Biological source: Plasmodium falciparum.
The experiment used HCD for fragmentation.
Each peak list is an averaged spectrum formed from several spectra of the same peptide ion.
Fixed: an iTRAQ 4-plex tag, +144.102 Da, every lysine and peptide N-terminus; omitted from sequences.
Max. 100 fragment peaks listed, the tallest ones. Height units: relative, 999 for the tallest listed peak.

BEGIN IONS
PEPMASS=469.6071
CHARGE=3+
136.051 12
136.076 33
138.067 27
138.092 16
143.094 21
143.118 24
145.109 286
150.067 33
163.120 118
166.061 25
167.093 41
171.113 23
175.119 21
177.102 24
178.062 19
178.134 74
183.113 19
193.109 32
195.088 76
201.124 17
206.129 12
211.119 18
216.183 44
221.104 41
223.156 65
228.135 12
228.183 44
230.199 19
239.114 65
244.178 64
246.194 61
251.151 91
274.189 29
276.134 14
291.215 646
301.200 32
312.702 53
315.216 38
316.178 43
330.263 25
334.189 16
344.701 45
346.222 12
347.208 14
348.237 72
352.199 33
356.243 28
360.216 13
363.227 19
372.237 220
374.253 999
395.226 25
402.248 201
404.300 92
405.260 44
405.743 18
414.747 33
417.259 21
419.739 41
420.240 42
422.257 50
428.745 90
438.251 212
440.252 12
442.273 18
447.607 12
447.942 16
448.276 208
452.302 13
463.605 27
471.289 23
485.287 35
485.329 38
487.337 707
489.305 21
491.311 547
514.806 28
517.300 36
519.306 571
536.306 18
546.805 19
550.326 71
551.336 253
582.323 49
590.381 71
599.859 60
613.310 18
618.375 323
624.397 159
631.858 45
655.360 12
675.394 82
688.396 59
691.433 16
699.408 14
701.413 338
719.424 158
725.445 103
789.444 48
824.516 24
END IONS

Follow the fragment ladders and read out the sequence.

The precursor m/z of 469.6071 at charge 3+ translates to a neutral mass of 1405.799 Da.

The y-ion series, read from the C-terminus, with a start of 19.018 (water plus a proton):
y1 291.215: +272.197 = K(+144.10)
y2 438.251: +147.036 = M(+15.99)
y3 551.336: +113.085 = L/I
y4 688.396: +137.060 = H
y5 789.444: +101.048 = T
Gap between the last y ion and the whole peptide (MH+): 617.36 = a gap (residues unknown)

b series, N-terminal residue first, counted from a proton (1.007):
b1 244.178: +243.171 = V with the terminal +144.10
b2 315.216: +71.038 = A
b3 372.237: +57.021 = G
b4 519.306: +147.069 = F
b5 618.375: +99.069 = V
b6 719.424: +101.049 = T

The peptide in the match is VAGFVTHLM(+15.99)K, at 1405.800 Da by calculation. Note that the steps do not separate L from I.

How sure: secure, 99%
Fragment matches:
mz,ion
291.215,y1
438.251,y2
551.336,y3
688.396,y4
344.701,y4++
789.444,y5
395.226,y5++
546.805,y8++
582.323,y9++
244.178,b1
315.216,b2
372.237,b3
519.306,b4
618.375,b5
719.424,b6
428.745,b7++
485.287,b8++
274.189,y1-NH3
374.253,y2-CH4SO
420.240,y2-H2O
487.337,y3-CH4SO
624.397,y4-CH4SO
312.702,y4-CH4SO++
725.445,y5-CH4SO
363.227,y5-CH4SO++
824.516,y6-CH4SO
514.806,y8-CH4SO++
550.326,y9-CH4SO++
701.413,b6-H2O
419.739,b7-H2O++
216.183,a1
491.311,a4
590.381,a5
691.433,a6
448.276,p-CH4SO+++
463.605,p-H2O+++
276.134,int(AGF)
334.189,int(THL-H2O)
352.199,int(THL)
145.109,whole tag